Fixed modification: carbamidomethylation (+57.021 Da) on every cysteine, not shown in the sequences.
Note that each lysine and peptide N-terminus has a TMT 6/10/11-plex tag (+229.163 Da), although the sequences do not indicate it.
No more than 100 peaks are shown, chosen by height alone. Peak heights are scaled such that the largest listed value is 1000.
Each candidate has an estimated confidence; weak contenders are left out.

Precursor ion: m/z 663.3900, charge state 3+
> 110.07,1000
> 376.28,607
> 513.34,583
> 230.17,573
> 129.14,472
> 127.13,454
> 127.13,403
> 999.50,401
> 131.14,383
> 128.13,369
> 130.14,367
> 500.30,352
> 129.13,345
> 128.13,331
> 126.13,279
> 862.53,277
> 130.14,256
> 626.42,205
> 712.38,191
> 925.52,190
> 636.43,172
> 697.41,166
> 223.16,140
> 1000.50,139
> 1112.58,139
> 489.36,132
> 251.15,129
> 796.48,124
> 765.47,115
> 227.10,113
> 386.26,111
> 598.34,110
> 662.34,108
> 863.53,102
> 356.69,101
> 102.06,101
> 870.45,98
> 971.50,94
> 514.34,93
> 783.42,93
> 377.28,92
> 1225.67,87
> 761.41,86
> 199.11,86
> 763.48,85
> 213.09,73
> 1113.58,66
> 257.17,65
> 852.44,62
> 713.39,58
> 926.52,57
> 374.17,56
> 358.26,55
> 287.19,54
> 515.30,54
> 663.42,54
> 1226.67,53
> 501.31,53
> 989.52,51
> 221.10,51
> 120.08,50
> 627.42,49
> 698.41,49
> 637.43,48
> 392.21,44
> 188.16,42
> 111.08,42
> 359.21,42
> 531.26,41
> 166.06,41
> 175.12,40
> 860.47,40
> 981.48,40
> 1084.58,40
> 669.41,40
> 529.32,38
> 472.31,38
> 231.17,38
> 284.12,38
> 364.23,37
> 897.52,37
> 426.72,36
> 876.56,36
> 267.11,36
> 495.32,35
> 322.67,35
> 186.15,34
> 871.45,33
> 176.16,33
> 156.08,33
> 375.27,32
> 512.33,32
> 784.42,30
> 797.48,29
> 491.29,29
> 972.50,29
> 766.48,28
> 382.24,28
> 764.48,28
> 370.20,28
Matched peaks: y1 = 376.28, y2 = 513.34, y2 2+ = 257.17, y3 = 626.42, y4 = 763.48, y4 2+ = 382.24, y5 = 876.56, y6 2+ = 495.32, b1 = 287.19, b2 = 386.26, b3 = 500.30, b5 = 712.38, b6 = 783.42, b7 = 870.45, b8 = 999.50, b9 = 1112.58, b10 = 1225.67, b7-H2O = 852.44, b8-H2O = 981.48, a2 = 358.26, a3 = 472.31, a8 = 971.50, a9 = 1084.58, internal PD = 213.09, internal LH-CO = 223.16, internal LH = 251.15, internal PDA = 284.12, internal ILH = 364.23, immonium E = 102.06, immonium H = 110.07, intact tag = 230.17, reporter = 126.13, reporter = 127.13, reporter = 127.13, reporter = 128.13, reporter = 128.13, reporter = 129.13, reporter = 129.14, reporter = 130.14, reporter = 130.14, reporter = 131.14, immonium H isotope = 111.08, intact tag isotope = 231.17, y1 isotope = 377.28, b3 isotope = 501.31, y2 isotope = 514.34, y3 isotope = 627.42, b5 isotope = 713.39, y4 isotope = 764.48, b6 isotope = 784.42, b7 isotope = 871.45, a8 isotope = 972.50, b8 isotope = 1000.50, b9 isotope = 1113.58, b10 isotope = 1226.67
Plausible peptides:
1. GVNPDASEILHIHK | fairly confident
Mods: only the fixed ones | Monoisotopic mass: 1987.1257 Da | Cleavages seen: 12 of 13 | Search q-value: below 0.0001 | Source protein: Nebulin-related-anchoring protein (Nrap, Q80XB4) | Neutral mass: 1987.148 Da

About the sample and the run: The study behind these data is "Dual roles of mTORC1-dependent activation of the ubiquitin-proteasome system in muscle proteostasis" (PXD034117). Organism(s): Mus musculus. Conditions of this sample: material: skeletal muscle. Protease: trypsin. Analysis was carried out on Q Exactive HF.